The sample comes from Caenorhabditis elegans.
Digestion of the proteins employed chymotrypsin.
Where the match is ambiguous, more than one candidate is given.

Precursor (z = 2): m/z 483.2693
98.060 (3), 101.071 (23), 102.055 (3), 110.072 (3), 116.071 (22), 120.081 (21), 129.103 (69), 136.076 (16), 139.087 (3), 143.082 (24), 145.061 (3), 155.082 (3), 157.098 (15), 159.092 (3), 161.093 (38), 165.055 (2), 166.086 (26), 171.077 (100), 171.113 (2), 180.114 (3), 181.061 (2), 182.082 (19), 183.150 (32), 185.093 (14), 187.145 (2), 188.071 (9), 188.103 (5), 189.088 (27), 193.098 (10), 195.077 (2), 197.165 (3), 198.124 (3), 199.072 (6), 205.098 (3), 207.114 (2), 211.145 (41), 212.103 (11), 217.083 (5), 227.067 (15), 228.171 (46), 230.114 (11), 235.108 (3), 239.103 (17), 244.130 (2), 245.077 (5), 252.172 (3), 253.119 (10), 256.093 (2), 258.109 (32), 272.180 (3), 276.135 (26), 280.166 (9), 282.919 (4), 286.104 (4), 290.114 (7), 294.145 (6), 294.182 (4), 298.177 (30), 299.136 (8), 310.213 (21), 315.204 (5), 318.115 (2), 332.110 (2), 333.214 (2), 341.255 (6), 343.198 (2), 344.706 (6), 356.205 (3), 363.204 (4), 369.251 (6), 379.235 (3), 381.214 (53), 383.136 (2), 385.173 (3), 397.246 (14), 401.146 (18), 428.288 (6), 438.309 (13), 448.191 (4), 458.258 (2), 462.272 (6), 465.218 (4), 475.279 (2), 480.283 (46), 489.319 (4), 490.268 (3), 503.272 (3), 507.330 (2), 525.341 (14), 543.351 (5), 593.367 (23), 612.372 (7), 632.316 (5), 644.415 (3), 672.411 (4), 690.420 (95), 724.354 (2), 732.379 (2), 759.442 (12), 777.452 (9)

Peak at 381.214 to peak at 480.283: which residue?
A gap of 99.069 fits valine (V), residue mass 99.068.

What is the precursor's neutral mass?
By the relation M = (m/z − 1.00728) × 2, M is 964.524 Da.

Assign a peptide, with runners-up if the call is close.
STSPIVKSF - high, 99%

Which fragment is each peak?
immonium F (120.081), int SP-CO (157.098), a2+ (161.093), y1+ (166.086), b2-H2O+ (171.077), int PI-CO (183.150), int SP (185.093), b2+ (189.088), int PI (211.145), int VK (228.171), y2-H2O+ (235.108), y2+ (253.119), b3-H2O+ (258.109), int SPI-H2O (280.166), int SPI (298.177), int PIV (310.213), int VKS (315.204), int IVK (341.255), y3-H2O+ (363.204), y3+ (381.214), int SPIV (397.246), int IVKS (428.288), int PIVK (438.309), y4-H2O+ (462.272), y4+ (480.283), int PIVKS (525.341), y5+ (593.367), y6-H2O+ (672.411), y6+ (690.420), y7-H2O+ (759.442), y7+ (777.452)